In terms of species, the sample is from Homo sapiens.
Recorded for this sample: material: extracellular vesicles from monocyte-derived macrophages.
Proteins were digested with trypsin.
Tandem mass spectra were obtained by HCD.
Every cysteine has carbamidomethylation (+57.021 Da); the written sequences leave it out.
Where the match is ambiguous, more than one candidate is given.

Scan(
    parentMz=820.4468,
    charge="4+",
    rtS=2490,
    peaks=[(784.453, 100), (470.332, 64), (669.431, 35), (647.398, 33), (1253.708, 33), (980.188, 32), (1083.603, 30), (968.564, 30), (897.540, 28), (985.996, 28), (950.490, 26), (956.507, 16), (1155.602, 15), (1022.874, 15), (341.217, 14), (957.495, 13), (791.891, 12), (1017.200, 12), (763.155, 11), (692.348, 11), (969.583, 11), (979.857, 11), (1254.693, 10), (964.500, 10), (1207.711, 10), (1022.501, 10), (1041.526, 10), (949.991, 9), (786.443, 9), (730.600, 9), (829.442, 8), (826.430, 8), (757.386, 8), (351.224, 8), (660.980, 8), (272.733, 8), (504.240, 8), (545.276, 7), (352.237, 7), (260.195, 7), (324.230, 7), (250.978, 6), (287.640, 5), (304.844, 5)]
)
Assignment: VLQAGSSRPWQEVLKDMVGLDALDAQPLLK picked at isotope +1
Confidence: 90%
Modifications: none
Molecular formula: C146H241N39O44S
Cleavages seen: 10 of 29
Species: Homo sapiens
Observed mass: 3277.758 Da (M+1 peak)
Assigned peaks: 260.195 is y2, 470.332 is y4, 669.431 is y6, 784.453 is y7, 897.540 is y8, 968.564 is y9, 1083.603 is y10, 1253.708 is y12, 979.857 is y27+++, 341.217 is b3, 1041.526 is b19++, 1155.602 is b21++, 324.230 is int(PLL), 980.188 is y27+++ M+1